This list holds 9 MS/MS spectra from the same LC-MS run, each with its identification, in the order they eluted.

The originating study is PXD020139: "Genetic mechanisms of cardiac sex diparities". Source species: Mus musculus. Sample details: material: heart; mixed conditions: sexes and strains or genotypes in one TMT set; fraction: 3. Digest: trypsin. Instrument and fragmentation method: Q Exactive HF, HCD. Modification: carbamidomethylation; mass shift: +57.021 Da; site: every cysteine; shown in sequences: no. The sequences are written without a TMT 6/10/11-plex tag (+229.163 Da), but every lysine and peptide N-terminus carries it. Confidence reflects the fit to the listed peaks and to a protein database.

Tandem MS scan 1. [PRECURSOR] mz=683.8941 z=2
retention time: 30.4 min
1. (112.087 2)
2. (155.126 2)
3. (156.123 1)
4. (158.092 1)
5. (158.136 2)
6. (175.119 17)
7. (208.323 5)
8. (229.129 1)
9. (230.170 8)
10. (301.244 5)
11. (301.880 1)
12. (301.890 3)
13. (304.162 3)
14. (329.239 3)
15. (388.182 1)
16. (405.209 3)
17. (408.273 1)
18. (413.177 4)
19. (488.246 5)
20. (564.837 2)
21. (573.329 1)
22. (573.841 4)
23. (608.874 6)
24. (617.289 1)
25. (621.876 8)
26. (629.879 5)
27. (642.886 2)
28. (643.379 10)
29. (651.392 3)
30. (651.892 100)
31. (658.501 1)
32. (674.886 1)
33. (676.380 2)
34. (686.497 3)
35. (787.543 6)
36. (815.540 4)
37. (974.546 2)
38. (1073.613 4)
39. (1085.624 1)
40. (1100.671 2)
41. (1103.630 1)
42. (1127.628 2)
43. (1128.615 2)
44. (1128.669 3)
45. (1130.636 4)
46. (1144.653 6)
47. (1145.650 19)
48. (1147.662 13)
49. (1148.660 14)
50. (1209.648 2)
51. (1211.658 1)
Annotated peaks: 651.892 -> parent-CH4SO++; 175.119 -> y1; 230.170 -> intact tag; 787.543 -> a3; 488.246 -> y4-CH4SO; 301.244 -> a1; 815.540 -> b3; 304.162 -> y2; 1128.669 -> b6-CH4SO; 329.239 -> b1; 686.497 -> b2; 405.209 -> y3; 974.546 -> y6-CH4SO; 112.087 -> imm R-NH3; 158.092 -> y1-NH3; 658.501 -> a2; 388.182 -> y3-NH3; 674.886 -> parent-H2O++; 617.289 -> y5-CH4SO
Sequence: VKEM(ox)TER, probability 99%
Modified residues: oxidation on M4 | Monoisotopic mass: 1365.7692 Da | Precursor mass error: +3.3 ppm | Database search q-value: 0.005 | Precursor neutral mass: 1365.774 Da | Order taken from the database: none

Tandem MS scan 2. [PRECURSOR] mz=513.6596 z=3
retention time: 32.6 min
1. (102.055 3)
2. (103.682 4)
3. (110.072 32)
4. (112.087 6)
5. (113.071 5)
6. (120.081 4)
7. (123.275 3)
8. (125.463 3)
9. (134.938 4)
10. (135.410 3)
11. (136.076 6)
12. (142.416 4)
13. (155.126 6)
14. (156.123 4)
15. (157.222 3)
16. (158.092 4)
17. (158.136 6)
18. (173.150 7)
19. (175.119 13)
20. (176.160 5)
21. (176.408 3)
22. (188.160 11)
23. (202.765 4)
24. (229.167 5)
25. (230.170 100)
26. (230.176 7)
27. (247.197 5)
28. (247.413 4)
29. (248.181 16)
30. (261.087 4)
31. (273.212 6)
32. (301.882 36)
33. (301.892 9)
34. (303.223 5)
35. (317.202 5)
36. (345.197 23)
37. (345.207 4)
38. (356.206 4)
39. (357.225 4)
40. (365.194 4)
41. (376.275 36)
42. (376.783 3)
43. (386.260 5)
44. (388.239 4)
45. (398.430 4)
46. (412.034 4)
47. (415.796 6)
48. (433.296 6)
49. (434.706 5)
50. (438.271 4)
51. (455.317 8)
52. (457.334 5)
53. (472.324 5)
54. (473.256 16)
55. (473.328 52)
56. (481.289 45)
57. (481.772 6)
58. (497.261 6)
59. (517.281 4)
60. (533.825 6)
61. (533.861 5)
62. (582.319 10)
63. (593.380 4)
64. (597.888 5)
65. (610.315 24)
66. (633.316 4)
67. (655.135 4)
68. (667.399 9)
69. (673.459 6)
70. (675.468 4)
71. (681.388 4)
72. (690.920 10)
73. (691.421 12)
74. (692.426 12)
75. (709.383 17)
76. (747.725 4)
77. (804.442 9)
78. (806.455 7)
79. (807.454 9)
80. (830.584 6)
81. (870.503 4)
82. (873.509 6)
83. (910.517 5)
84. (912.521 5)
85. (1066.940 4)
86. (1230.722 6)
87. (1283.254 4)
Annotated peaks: 230.170 -> intact tag; 473.328 -> y2; 376.275 -> y1; 110.072 -> imm H; 610.315 -> b3; 345.197 -> b1; 709.383 -> b4; 473.256 -> b2; 582.319 -> a3; 455.317 -> y2-H2O; 533.825 -> b5++; 415.796 -> y3++; 830.584 -> y3; 317.202 -> a1; 597.888 -> y6++; 533.861 -> y5++; 681.388 -> a4; 365.194 -> int QHV
Sequence: DQHVKPK, probability 99%
Modified residues: only the fixed ones | Monoisotopic mass: 1537.9549 Da | Precursor mass error: +1.3 ppm | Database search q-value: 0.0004 | Precursor neutral mass: 1537.957 Da | Order taken from the database: none

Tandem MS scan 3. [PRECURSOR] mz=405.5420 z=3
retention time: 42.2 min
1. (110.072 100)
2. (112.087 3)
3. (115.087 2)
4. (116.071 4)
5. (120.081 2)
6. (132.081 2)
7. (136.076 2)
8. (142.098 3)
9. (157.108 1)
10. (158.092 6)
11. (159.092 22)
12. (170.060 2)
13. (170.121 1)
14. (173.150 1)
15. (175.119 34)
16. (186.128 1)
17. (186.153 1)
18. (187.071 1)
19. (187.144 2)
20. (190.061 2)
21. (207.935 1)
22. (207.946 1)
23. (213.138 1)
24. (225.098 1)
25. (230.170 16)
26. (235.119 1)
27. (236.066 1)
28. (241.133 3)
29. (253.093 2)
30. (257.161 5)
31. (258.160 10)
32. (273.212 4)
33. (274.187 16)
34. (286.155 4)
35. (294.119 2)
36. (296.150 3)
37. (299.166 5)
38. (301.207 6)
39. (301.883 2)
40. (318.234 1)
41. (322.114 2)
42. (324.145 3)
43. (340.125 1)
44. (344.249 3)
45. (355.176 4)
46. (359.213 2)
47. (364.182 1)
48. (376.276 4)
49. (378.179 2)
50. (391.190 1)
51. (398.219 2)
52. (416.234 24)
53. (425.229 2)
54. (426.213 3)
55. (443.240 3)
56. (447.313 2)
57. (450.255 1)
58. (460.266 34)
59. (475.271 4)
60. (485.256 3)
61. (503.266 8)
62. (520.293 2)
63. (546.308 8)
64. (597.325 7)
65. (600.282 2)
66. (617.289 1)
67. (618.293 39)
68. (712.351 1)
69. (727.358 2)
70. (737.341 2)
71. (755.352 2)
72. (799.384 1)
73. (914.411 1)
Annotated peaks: 110.072 -> imm H; 618.293 -> b4; 175.119 -> y1; 460.266 -> y3; 416.234 -> b2; 159.092 -> imm W; 274.187 -> y2; 230.170 -> intact tag; 258.160 -> int WV-CO; 503.266 -> b3; 597.325 -> y4; 158.092 -> y1-NH3; 301.207 -> b1; 257.161 -> y2-NH3; 299.166 -> y4++; 273.212 -> a1; 475.271 -> a3; 286.155 -> int WV; 443.240 -> y3-NH3; 324.145 -> int HW; 485.256 -> b3-H2O; 112.087 -> imm R-NH3; 296.150 -> int HW-CO; 600.282 -> b4-H2O; 737.341 -> b5-H2O; 755.352 -> b5; 253.093 -> int DH; 378.179 -> b5++; 322.114 -> int SDH-H2O; 727.358 -> a5; 340.125 -> int SDH; 225.098 -> int DH-CO; 914.411 -> y7; 391.190 -> y6-H2O++; 157.108 -> y1-H2O; 799.384 -> y6; 712.351 -> y5
Sequence: ADSDHWVR, probability 99%
Modified residues: only the fixed ones | Monoisotopic mass: 1213.6043 Da | Precursor mass error: -0.1 ppm | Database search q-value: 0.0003 | Precursor neutral mass: 1213.604 Da | Order taken from the database: none

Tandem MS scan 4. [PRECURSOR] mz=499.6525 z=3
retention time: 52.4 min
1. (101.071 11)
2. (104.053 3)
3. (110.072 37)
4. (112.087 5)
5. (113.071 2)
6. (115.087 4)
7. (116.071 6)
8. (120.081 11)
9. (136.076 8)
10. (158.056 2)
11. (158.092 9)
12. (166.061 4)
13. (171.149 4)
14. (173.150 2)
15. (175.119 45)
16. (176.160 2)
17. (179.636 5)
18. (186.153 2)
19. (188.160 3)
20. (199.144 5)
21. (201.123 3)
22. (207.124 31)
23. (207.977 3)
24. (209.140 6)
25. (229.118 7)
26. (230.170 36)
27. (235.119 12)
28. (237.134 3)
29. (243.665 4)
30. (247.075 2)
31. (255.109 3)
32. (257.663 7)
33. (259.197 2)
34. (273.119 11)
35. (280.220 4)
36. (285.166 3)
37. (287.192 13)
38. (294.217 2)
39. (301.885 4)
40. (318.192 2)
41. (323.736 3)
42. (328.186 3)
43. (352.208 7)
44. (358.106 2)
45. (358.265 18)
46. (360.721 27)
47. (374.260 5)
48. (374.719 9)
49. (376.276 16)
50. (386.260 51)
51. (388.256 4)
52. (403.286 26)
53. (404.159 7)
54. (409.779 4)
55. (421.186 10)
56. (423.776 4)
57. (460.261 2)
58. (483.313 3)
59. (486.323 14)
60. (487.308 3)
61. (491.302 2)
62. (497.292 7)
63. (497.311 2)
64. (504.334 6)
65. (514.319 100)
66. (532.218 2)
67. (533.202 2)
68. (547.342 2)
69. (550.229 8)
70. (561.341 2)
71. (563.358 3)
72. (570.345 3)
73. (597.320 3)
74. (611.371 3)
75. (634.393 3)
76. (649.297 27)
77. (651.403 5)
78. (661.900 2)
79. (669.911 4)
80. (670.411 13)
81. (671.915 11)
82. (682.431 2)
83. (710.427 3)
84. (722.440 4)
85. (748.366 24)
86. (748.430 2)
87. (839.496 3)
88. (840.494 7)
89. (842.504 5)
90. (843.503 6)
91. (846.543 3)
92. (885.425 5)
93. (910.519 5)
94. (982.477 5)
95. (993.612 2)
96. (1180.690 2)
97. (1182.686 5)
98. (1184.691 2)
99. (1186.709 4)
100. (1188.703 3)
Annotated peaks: 230.170 -> intact tag; 358.265 -> y1-H2O; 376.276 -> y1; 486.323 -> y2-H2O; 120.081 -> imm F; 101.071 -> imm Q; 504.334 -> y2; 910.519 -> y6; 651.403 -> y3; 423.776 -> b4++; 722.440 -> y4; 388.256 -> b3++; 846.543 -> b4; 487.308 -> y2-NH3; 993.612 -> b5; 561.341 -> b6++; 497.311 -> b5++; 294.217 -> b1++
Sequence: KSTAFQK, probability 90%
Modified residues: only the fixed ones | Monoisotopic mass: 1495.9331 Da | Precursor mass error: +1.7 ppm | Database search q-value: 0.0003 | Precursor neutral mass: 1495.936 Da | Order taken from the database: S2-T3
Looks chimeric with: GVQPHVVEMDR, 3+, precursor 499.27. Ions: 175.119 -> y1; 386.260 -> b2; 421.186 -> y3; 514.319 -> b3; 550.229 -> y4; 611.371 -> b4; 649.297 -> y5; 748.366 -> y6; 748.430 -> b5; 885.425 -> y7; 982.477 -> y8

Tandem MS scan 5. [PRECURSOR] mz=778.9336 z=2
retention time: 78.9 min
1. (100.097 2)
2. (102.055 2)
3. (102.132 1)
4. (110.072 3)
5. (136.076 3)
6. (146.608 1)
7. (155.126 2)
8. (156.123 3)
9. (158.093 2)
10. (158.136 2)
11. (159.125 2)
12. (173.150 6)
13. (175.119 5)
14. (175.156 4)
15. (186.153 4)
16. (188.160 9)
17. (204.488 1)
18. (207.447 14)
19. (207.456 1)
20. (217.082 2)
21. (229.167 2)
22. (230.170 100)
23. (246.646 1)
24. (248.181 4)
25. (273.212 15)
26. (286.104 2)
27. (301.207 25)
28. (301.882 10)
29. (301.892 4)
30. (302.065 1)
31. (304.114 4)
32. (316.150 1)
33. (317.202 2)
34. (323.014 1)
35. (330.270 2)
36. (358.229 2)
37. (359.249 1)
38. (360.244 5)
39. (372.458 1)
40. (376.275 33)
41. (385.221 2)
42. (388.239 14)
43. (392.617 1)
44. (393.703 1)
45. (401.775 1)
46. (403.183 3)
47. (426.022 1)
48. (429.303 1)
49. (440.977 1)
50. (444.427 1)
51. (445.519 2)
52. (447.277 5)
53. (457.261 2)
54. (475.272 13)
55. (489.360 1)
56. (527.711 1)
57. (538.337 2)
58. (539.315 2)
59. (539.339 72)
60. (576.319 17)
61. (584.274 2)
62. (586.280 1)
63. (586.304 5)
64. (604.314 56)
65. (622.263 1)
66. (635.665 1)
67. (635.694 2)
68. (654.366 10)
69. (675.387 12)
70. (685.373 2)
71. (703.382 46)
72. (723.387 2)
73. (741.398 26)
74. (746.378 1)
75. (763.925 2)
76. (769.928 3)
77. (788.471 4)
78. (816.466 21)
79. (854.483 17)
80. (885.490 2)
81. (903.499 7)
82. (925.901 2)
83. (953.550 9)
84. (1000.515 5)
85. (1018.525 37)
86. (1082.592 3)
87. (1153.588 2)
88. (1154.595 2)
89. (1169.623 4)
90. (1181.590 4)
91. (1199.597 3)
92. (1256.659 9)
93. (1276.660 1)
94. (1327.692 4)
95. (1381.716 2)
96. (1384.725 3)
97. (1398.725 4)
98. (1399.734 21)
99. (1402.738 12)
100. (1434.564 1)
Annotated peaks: 230.170 -> intact tag; 539.339 -> y2; 604.314 -> b4; 703.382 -> b5; 1018.525 -> b8; 376.275 -> y1; 741.398 -> y4; 301.207 -> b1; 816.466 -> b6; 854.483 -> y5; 576.319 -> a4; 273.212 -> a1; 388.239 -> b2; 475.272 -> b3; 675.387 -> a5; 654.366 -> y3; 953.550 -> y6; 1256.659 -> y9; 903.499 -> b7; 586.304 -> b4-H2O; 447.277 -> a3; 360.244 -> a2; 1000.515 -> b8-H2O; 788.471 -> a6; 1169.623 -> y8; 1181.590 -> b9; 304.114 -> int SSE; 403.183 -> int SSEV; 136.076 -> imm Y; 769.928 -> parent-H2O++; 1082.592 -> y7; 885.490 -> b7-H2O; 685.373 -> b5-H2O; 723.387 -> y4-H2O; 457.261 -> b3-H2O; 286.104 -> int SSE-H2O; 217.082 -> int SE; 102.055 -> imm E; 1154.595 -> a9 isotope; 1153.588 -> a9; 316.150 -> int SEV; 359.249 -> y1-NH3
Sequence: ASSEVISDYK, probability 99%
Modified residues: only the fixed ones | Monoisotopic mass: 1555.8499 Da | Precursor mass error: +1.7 ppm | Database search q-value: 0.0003 | Precursor neutral mass: 1555.853 Da | Order taken from the database: none

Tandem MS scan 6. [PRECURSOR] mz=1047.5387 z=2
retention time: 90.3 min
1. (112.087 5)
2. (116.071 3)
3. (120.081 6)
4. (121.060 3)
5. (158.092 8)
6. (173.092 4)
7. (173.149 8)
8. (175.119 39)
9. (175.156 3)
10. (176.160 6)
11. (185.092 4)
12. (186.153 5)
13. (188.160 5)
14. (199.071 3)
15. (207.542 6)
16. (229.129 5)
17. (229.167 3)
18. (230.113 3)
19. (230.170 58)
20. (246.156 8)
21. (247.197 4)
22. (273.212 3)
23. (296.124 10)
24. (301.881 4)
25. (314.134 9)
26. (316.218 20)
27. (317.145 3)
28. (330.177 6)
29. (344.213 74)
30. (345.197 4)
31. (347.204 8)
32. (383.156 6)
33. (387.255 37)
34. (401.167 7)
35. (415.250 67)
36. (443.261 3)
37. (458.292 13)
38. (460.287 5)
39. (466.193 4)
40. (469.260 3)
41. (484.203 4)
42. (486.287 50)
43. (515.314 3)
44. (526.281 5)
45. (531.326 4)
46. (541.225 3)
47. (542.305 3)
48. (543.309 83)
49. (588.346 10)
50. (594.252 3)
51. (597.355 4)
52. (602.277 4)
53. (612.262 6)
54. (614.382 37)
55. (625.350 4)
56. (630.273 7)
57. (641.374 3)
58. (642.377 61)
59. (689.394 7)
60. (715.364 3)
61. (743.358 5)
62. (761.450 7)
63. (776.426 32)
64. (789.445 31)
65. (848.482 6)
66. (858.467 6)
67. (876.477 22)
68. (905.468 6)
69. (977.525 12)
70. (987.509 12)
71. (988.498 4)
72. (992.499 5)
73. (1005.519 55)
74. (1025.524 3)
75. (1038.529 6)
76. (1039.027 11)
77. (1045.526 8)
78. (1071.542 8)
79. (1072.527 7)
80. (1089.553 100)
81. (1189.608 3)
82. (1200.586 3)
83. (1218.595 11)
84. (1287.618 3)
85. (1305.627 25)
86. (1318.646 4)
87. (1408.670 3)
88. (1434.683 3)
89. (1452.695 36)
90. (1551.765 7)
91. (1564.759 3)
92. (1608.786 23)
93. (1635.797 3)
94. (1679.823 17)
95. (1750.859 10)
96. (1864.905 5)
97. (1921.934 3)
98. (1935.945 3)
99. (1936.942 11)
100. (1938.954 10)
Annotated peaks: 1089.553 -> y11; 543.309 -> b4; 344.213 -> b1; 415.250 -> b2; 642.377 -> b5; 230.170 -> intact tag; 1005.519 -> b8; 486.287 -> b3; 175.119 -> y1; 614.382 -> a5; 387.255 -> a2; 1452.695 -> y14; 776.426 -> y8; 789.445 -> b6; 1305.627 -> y13; 1608.786 -> y16; 876.477 -> b7; 316.218 -> a1; 1679.823 -> y17; 458.292 -> a3; 977.525 -> a8; 987.509 -> b8-H2O; 1218.595 -> y12; 1039.027 -> parent-NH3++; 1750.859 -> y18; 296.124 -> int SEP-H2O; 588.346 -> y6; 314.134 -> int SEP; 1071.542 -> y11-H2O; 246.156 -> y2; 347.204 -> y3; 158.092 -> y1-NH3; 761.450 -> a6; 1072.527 -> y11-NH3; 1551.765 -> y15; 401.167 -> int SEPS; 689.394 -> y7; 120.081 -> imm F; 330.177 -> y3-NH3; 905.468 -> y9; 858.467 -> b7-H2O; 1038.529 -> parent-H2O++; 848.482 -> a7; 112.087 -> imm R-NH3; 460.287 -> y4; 229.129 -> y2-NH3; 992.499 -> y10; 526.281 -> b4-NH3; 1318.646 -> b11; 625.350 -> b5-NH3; 173.092 -> int TA; 531.326 -> y5; 988.498 -> b8-NH3; 185.092 -> int PS; 1287.618 -> y13-H2O; 1200.586 -> y12-H2O; 1434.683 -> y14-H2O; 317.145 -> int STGA; 515.314 -> a4; 1189.608 -> b10; 443.261 -> y4-NH3; 469.260 -> b3-NH3; 230.113 -> int TGA
Sequence: NAAGVFSEPSESTGAITAR, probability 99%
Modified residues: only the fixed ones | Monoisotopic mass: 2093.0592 Da | Precursor mass error: +1.7 ppm | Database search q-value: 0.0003 | Precursor neutral mass: 2093.063 Da | Order taken from the database: none

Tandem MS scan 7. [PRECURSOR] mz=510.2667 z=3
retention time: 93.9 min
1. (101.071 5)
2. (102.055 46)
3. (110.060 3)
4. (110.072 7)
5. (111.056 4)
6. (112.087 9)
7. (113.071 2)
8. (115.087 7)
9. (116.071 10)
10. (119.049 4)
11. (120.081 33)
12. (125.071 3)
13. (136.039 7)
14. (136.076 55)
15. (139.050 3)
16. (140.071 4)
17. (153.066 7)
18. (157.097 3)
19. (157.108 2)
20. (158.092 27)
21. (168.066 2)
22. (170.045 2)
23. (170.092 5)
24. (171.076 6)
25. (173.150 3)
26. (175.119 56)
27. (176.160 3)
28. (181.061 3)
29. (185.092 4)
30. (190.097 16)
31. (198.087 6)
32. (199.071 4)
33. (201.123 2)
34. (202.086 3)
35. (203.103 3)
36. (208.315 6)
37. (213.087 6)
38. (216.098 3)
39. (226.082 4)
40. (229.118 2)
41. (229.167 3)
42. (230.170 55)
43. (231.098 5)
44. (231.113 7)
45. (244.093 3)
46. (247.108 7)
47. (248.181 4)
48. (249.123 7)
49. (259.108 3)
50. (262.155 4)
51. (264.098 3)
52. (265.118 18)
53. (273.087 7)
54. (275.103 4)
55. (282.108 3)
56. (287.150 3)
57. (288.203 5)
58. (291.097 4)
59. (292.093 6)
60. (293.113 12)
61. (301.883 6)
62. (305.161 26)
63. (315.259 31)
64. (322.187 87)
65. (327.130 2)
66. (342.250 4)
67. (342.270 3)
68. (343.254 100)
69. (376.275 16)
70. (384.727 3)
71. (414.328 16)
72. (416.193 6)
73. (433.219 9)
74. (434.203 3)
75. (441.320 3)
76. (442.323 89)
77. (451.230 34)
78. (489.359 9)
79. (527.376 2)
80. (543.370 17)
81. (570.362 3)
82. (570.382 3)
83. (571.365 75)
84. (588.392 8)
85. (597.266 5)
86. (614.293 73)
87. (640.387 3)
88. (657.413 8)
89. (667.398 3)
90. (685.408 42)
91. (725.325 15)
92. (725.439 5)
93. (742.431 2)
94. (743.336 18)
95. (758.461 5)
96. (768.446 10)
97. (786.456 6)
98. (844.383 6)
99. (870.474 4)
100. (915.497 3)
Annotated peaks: 343.254 -> b1; 442.323 -> b2; 322.187 -> y2; 571.365 -> b3; 614.293 -> y4; 175.119 -> y1; 136.076 -> imm Y; 230.170 -> intact tag; 102.055 -> imm E; 685.408 -> b4; 451.230 -> y3; 120.081 -> imm F; 315.259 -> a1; 158.092 -> y1-NH3; 305.161 -> y2-NH3; 265.118 -> int EY-CO; 743.336 -> y5; 543.370 -> a3; 414.328 -> a2; 725.325 -> y5-H2O; 293.113 -> int EY; 768.446 -> b5-H2O; 112.087 -> imm R-NH3; 433.219 -> y3-H2O; 657.413 -> a4; 213.087 -> int TE-H2O; 844.383 -> y6; 198.087 -> int NT-H2O; 786.456 -> b5; 758.461 -> a5; 597.266 -> y4-NH3; 231.098 -> int TE; 226.082 -> int EN-H2O; 275.103 -> int EY-H2O; 434.203 -> y3-NH3; 203.103 -> int TE-CO; 216.098 -> int NT; 244.093 -> int EN; 915.497 -> b6; 667.398 -> b4-H2O; 157.108 -> y1-H2O; 201.123 -> int VE-CO; 229.118 -> int VE
Sequence: LVENTEYEFR, probability 99%
Modified residues: only the fixed ones | Monoisotopic mass: 1527.7772 Da | Precursor mass error: +0.7 ppm | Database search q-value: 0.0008 | Precursor neutral mass: 1527.778 Da | Order taken from the database: none

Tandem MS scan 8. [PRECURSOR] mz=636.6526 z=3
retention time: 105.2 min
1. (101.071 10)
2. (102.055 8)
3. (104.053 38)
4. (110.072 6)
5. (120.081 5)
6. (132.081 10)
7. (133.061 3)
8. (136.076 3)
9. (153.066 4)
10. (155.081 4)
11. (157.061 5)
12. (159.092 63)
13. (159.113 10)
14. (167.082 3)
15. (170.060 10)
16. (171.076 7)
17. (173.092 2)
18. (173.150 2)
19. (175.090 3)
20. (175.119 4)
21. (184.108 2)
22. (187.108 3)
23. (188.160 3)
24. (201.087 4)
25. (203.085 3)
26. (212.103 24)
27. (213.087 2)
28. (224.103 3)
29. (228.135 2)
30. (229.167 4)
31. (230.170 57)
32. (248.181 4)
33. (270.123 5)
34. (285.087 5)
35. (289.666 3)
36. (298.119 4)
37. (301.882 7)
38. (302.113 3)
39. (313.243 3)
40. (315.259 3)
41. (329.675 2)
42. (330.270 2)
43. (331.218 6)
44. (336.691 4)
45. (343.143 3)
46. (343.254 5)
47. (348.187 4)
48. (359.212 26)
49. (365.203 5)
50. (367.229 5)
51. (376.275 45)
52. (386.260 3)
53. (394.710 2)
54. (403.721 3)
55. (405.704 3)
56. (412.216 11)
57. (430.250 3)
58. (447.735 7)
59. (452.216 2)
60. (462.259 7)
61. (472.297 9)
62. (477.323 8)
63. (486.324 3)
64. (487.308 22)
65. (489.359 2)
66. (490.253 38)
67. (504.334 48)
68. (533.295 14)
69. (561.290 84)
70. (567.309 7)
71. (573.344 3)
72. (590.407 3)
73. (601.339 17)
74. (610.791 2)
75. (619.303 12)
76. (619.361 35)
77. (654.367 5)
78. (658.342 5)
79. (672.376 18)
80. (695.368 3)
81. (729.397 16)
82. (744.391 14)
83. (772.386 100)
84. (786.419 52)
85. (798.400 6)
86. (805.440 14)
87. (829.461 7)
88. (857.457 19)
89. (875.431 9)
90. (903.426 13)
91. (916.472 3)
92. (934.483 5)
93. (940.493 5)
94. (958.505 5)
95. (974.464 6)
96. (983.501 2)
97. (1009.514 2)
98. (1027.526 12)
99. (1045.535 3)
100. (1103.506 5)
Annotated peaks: 772.386 -> b5; 561.290 -> b3; 159.092 -> imm W; 230.170 -> intact tag; 504.334 -> y2; 376.275 -> y1; 104.053 -> imm M; 490.253 -> b2; 619.361 -> y3; 359.212 -> b1; 212.103 -> int PN; 487.308 -> y2-NH3; 744.391 -> a5; 805.440 -> y4; 533.295 -> a3; 903.426 -> b6; 101.071 -> imm Q; 875.431 -> a6; 102.055 -> imm E; 462.259 -> a2; 974.464 -> b7; 331.218 -> a1; 934.483 -> y5; 1103.506 -> b8; 658.342 -> b4; 201.087 -> int AE; 486.324 -> y2-H2O; 916.472 -> y5-H2O; 343.143 -> int PNM; 175.090 -> int MA-CO; 203.085 -> int MA; 302.113 -> int WD; 184.108 -> int PN-CO; 394.710 -> y4-NH3++; 173.092 -> int AE-CO
Sequence: EMAPNMAEWDQK, probability 99%
Modified residues: only the fixed ones | Monoisotopic mass: 1906.9323 Da | Precursor mass error: +1.9 ppm | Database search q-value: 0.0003 | Precursor neutral mass: 1906.936 Da | Order taken from the database: none

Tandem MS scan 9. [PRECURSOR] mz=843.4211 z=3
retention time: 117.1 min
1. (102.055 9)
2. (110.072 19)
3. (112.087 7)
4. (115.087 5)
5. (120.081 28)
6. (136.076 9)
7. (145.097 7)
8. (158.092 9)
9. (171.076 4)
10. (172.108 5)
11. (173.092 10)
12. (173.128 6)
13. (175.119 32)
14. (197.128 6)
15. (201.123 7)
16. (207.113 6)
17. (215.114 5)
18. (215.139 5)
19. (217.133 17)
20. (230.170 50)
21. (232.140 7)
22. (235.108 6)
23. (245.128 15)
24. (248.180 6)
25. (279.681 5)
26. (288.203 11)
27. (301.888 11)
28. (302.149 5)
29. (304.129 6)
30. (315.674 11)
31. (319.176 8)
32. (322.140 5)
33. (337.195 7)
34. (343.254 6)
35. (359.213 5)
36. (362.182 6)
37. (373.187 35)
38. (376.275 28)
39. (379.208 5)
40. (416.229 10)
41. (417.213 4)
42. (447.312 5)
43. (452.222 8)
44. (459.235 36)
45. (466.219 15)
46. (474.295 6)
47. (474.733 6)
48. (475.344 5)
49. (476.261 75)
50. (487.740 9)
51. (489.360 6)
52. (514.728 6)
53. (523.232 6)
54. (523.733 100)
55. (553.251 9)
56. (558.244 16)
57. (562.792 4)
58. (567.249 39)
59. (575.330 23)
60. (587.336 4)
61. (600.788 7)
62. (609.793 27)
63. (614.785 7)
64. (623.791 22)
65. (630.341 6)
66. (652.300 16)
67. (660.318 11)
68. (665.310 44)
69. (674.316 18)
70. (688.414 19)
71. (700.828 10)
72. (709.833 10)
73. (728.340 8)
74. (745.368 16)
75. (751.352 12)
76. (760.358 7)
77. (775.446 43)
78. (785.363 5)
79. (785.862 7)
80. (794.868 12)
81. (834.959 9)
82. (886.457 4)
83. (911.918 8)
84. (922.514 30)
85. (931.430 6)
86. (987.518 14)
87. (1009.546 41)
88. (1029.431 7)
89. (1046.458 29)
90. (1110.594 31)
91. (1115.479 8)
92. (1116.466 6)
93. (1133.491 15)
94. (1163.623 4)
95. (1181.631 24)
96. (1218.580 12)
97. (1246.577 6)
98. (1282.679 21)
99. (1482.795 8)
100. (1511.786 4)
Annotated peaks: 523.733 -> b7++; 476.261 -> y4; 230.170 -> intact tag; 665.310 -> b10-H2O++; 775.446 -> y7; 1009.546 -> y9; 567.249 -> b8++; 459.235 -> y4-NH3; 373.187 -> b4++; 175.119 -> y1; 1110.594 -> y10; 922.514 -> y8; 1046.458 -> b7; 120.081 -> imm F; 1181.631 -> y11; 575.330 -> y5; 623.791 -> b9++; 1282.679 -> y12; 688.414 -> y6; 674.316 -> b10++; 217.133 -> int PF-CO; 745.368 -> b4; 558.244 -> b8-H2O++; 466.219 -> b6++; 1133.491 -> b8; 245.128 -> int PF; 794.868 -> b13-H2O++; 751.352 -> b12-H2O++; 1218.580 -> a9; 315.674 -> b3++; 173.092 -> int TA; 709.833 -> b11++; 700.828 -> b11-H2O++; 102.055 -> imm E; 158.092 -> y1-NH3; 1482.795 -> y14; 728.340 -> b4-NH3; 911.918 -> b15-H2O++; 1115.479 -> b8-H2O; 1029.431 -> b7-NH3; 201.123 -> int SL; 112.087 -> imm R-NH3; 760.358 -> b12++; 145.097 -> int TA-CO; 614.785 -> b9-H2O++; 232.140 -> y2; 207.113 -> int SF-CO; 1116.466 -> b8-NH3; 1246.577 -> b9; 173.128 -> int SL-CO; 514.728 -> b7-H2O++; 931.430 -> b6; 630.341 -> b3; 197.128 -> int VP; 304.129 -> int SFS-H2O; 235.108 -> int SF; 362.182 -> y3-NH3; 215.114 -> y2-NH3; 785.363 -> b5-NH3; 359.213 -> b1; 379.208 -> y3; 322.140 -> int SFS; 302.149 -> int PFG; 215.139 -> int LT; 1163.623 -> y11-H2O
Sequence: ERDDGEDSLTATSFSLVPFGR, probability 99%
Modified residues: only the fixed ones | Monoisotopic mass: 2527.2394 Da | Precursor mass error: +0.8 ppm | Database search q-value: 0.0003 | Precursor neutral mass: 2527.241 Da | Order taken from the database: R2-D3, G5-E6